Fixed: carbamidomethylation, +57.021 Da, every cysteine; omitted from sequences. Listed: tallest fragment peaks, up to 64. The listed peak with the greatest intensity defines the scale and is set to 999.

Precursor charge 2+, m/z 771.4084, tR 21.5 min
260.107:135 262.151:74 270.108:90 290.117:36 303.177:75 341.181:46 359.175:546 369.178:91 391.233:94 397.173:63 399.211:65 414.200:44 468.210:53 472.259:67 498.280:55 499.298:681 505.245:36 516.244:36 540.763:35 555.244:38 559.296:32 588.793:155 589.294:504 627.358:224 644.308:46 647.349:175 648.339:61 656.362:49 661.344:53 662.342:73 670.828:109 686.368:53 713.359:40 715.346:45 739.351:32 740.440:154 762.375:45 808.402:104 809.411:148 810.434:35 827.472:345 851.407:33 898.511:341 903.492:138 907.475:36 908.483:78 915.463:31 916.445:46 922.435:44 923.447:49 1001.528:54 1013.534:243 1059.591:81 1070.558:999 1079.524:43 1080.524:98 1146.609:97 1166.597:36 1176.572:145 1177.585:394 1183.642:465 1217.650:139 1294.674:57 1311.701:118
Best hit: VMQLGDASLQPVQR (99%)
Mods: none
Molecular formula: C65H112N20O21S
Precursor mass error: -0.6 ppm
Intensity explained: 56%
Bonds covered: 10 of 13
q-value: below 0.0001
Source protein: Adenylate/guanylate cyclase domain-containing protein (HNV28_37010, A0A7Y4MVN6)
Neutral mass: 1540.802 Da
Order taken from the database: V1-M2, P11-V12, Q13-R14
Assignments:
ion	m/z
y10	1070.558
y4	499.298
b3	359.175
y11	1183.642
y7	827.472
y8	898.511
y9	1013.534
y5	627.358
y12-H2O++	647.349
y6	740.440
int MQ	260.107
y12	1311.701
y2	303.177
b4	472.259
y12-NH3	1294.674
b6	644.308
b7	715.346
int QLGD	414.200
y13-NH3++	713.359
b9	915.463
Further peaks fit a co-eluting peptide: EAYPGDVFYVHSR, charge 2, m/z 770.36; its peaks: y2 262.151, y3 399.211, y4 498.280, y5 661.344, y7 907.475, y9 1079.524, y10 1176.572

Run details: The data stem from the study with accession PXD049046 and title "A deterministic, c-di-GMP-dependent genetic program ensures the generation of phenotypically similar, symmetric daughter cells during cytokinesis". Sample source (organism): Myxococcus xanthus. Sample conditions: material: cells; treatment: biotin 100 µM and cephalexin 35 µg/ml; time: 4 h; medium: 1% CTT liquid medium; extract: streptavidin enrichment of biotinylated proteins, on-bead tryptic digest. Enzyme used for proteolysis: trypsin. The mass spectrometer used was Orbitrap Exploris 480, with HCD as the fragmentation method.